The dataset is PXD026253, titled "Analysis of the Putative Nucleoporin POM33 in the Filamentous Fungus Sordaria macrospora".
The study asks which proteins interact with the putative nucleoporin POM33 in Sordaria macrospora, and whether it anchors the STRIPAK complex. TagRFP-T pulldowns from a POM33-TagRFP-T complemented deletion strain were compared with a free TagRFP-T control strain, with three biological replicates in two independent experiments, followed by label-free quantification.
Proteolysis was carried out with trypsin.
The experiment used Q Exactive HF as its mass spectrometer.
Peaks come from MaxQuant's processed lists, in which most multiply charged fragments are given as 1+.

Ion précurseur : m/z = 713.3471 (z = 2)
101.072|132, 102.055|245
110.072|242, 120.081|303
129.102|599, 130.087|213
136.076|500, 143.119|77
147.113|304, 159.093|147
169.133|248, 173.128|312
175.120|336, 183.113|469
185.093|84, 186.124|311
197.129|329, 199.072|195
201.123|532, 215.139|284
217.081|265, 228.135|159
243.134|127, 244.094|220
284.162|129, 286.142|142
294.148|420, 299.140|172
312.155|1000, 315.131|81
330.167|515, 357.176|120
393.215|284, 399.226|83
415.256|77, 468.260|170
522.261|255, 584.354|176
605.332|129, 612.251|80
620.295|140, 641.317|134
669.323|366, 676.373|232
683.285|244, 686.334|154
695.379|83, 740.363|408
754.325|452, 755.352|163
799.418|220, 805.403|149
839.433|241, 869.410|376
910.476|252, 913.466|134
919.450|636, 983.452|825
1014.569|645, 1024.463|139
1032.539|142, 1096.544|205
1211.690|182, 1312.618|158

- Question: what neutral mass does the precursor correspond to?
  The calculation (m/z − 1.00728) × 2 returns 1424.680 Da.

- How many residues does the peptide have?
  The peptide has 12 residues.

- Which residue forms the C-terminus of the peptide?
  Lysine (K).

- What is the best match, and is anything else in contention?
  LSEINEAFEVM(ox)K
Match probability: 0.99

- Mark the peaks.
  Imm-E: 102.055
Imm-F: 120.081
y1-H2O: 129.102
y1-NH3: 130.087
y1: 147.113
a2: 173.128
b2-H2O: 183.113
int(SE-H2O): 199.072
b2: 201.123
int(EI-CO): 215.139
int(SE): 217.081
int(IN): 228.135
int(EI): 243.134
int(NE): 244.094
y2: 294.148
b3-H2O: 312.155
int(NEA): 315.131
b3: 330.167
int(EIN): 357.176
y3: 393.215
y4: 522.261
y5-CH4SO: 605.332
y5: 669.323
b6: 686.334
y6: 740.363
y7: 869.410
y8-CH4SO: 919.450
y8: 983.452
y9-CH4SO: 1032.539
y9: 1096.544
y11: 1312.618

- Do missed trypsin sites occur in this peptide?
  Zero missed sites.

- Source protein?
  S-(hydroxymethyl)glutathione dehydrogenase (SMACR_06557, A0A8S8ZYN4), residues 357 to 368.

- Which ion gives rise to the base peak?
  Peak at m/z 312.155, assigned b3-H2O: the first 3 residues (LSE), charge 1+ after loss of water.